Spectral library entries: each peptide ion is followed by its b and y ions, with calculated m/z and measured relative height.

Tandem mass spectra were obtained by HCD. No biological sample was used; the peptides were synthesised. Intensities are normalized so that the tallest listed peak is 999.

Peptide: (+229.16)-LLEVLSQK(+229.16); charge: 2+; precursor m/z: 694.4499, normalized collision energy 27
343.254 = 999 [b(1)];
376.276 = 450 [y(1)];
456.338 = 689 [b(2)];
504.334 = 290 [y(2)];
585.381 = 669 [b(3)];
591.366 = 689 [y(3)];
684.449 = 609 [b(4)];
704.450 = 719 [y(4)];
797.533 = 539 [b(5)];
803.519 = 490 [y(5)];
884.565 = 170 [b(6)];
932.561 = 430 [y(6)];
1012.624 = 100 [b(7)];
1045.646 = 480 [y(7)]

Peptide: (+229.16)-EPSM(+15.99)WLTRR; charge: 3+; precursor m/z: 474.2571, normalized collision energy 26
166.114 = 90 [y(2)^2];
175.119 = 999 [y(1)];
273.180 = 90 [y(4)^2];
331.220 = 130 [y(2)];
359.213 = 809 [b(1)];
366.219 = 230 [y(5)^2];
432.268 = 609 [y(3)];
456.266 = 80 [b(2)];
531.779 = 829 [y(8)^2];
543.298 = 430 [b(3)];
545.352 = 230 [y(4)];
623.826 = 719 [b(8)^2];
690.333 = 729 [b(4)];
731.431 = 180 [y(5)];
876.412 = 250 [b(5)]

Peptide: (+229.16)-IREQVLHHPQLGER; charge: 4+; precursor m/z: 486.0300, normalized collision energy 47
175.119 = 999 [y(1)];
181.095 = 30 [y(3)^2];
250.181 = 60 [b(2)^2];
304.162 = 50 [y(2)];
314.703 = 130 [b(3)^2];
343.254 = 140 [b(1)];
350.193 = 40 [y(6)^2];
361.183 = 370 [y(3)];
378.732 = 430 [b(4)^2];
428.266 = 360 [b(5)^2];
474.267 = 589 [y(4)];
484.808 = 220 [b(6)^2];
499.355 = 70 [b(2)];
553.338 = 100 [b(7)^2];
602.326 = 480 [y(5)];
628.398 = 100 [b(3)];
657.357 = 20 [y(11)^2];
670.393 = 50 [b(9)^2];
699.378 = 420 [y(6)];
756.457 = 160 [b(4)];
855.525 = 180 [b(5)];
968.609 = 180 [b(6)];
1105.668 = 50 [b(7)]

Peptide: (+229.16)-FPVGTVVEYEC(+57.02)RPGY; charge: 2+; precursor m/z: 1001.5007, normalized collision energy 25
336.155 = 100 [y(3)];
377.239 = 999 [b(1)];
474.291 = 30 [b(2)];
492.257 = 20 [y(4)];
573.360 = 100 [b(3)];
630.381 = 40 [b(4)];
652.287 = 190 [y(5)];
731.429 = 50 [b(5)];
781.330 = 30 [y(6)];
813.385 = 180 [y(14)^2];
830.497 = 60 [b(6)];
833.927 = 260 [b(12)^2];
910.964 = 10 [b(14)^2];
929.566 = 40 [b(7)];
944.393 = 100 [y(7)];
1058.608 = 80 [b(8)];
1073.436 = 50 [y(8)];
1172.504 = 50 [y(9)];
1271.573 = 20 [y(10)];
1350.714 = 50 [b(10)];
1372.620 = 10 [y(11)];
1429.642 = 30 [y(12)];
1625.763 = 100 [y(14)]

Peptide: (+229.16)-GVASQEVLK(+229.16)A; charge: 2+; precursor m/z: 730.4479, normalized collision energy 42
287.192 = 669 [b(1)];
386.260 = 729 [b(2)];
447.313 = 519 [y(2)];
457.297 = 529 [b(3)];
544.329 = 300 [b(4)];
560.397 = 410 [y(3)];
659.465 = 220 [y(4)];
672.388 = 300 [b(5)];
685.924 = 180 [b(9)^2];
788.508 = 120 [y(5)];
801.430 = 999 [b(6)];
900.499 = 639 [b(7)];
1003.599 = 180 [y(7)];
1013.583 = 210 [b(8)];
1074.636 = 100 [y(8)]

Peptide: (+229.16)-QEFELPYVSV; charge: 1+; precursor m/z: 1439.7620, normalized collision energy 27
358.229 = 40 [b(1)];
487.271 = 70 [b(2)];
564.303 = 40 [y(5)];
634.340 = 80 [b(3)];
677.387 = 20 [y(6)];
763.382 = 420 [b(4)];
876.466 = 999 [b(5)];
973.519 = 50 [b(6)];
1136.583 = 150 [b(7)];
1235.651 = 290 [b(8)];
1322.683 = 70 [b(9)]

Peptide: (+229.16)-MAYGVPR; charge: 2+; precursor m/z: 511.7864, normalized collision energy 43
175.119 = 525 [y(1)];
272.172 = 551 [y(2)];
361.211 = 487 [b(1)];
371.240 = 51 [y(3)];
428.262 = 115 [y(4)];
432.248 = 577 [b(2)];
591.325 = 102 [y(5)];
595.311 = 371 [b(3)];
652.333 = 999 [b(4)];
662.362 = 179 [y(6)];
751.401 = 128 [b(5)]

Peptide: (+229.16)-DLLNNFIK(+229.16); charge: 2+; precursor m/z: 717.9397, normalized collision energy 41
345.197 = 999 [b(1)];
376.276 = 519 [y(1)];
458.281 = 529 [b(2)];
489.360 = 230 [y(2)];
571.365 = 280 [b(3)];
636.428 = 140 [y(3)];
685.408 = 250 [b(4)];
750.471 = 100 [y(4)];
799.451 = 330 [b(5)];
864.514 = 110 [y(5)];
946.520 = 170 [b(6)];
977.598 = 50 [y(6)];
1059.604 = 40 [b(7)];
1090.682 = 50 [y(7)]

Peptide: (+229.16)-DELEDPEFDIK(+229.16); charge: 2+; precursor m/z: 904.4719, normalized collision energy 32
345.197 = 190 [b(1)];
376.276 = 280 [y(1)];
474.240 = 200 [b(2)];
489.360 = 599 [y(2)];
587.324 = 110 [b(3)];
604.387 = 80 [y(3)];
716.366 = 160 [b(4)];
751.455 = 80 [y(4)];
831.393 = 999 [b(5)];
880.498 = 10 [y(5)];
977.551 = 629 [y(6)];
1057.489 = 40 [b(7)];
1092.578 = 60 [y(7)];
1204.557 = 20 [b(8)];
1221.620 = 30 [y(8)];
1319.584 = 120 [b(9)];
1334.704 = 20 [y(9)];
1432.668 = 20 [b(10)];
1463.747 = 20 [y(10)]

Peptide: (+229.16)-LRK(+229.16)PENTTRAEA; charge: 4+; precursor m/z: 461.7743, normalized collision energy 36
219.098 = 100 [y(2)];
250.181 = 466 [b(2)^2];
286.209 = 200 [b(3)^3];
343.254 = 366 [b(1)];
361.574 = 999 [b(5)^3];
399.589 = 333 [b(6)^3];
433.271 = 833 [b(7)^3];
446.236 = 233 [y(4)];
466.954 = 333 [b(8)^3];
494.738 = 100 [y(9)^2];
541.858 = 200 [b(5)^2];
547.283 = 566 [y(5)];
598.879 = 100 [b(6)^2];
648.331 = 566 [y(6)];
673.367 = 100 [y(10)^2];
699.927 = 100 [b(8)^2];
762.374 = 666 [y(7)];
891.417 = 100 [y(8)];
988.469 = 433 [y(9)]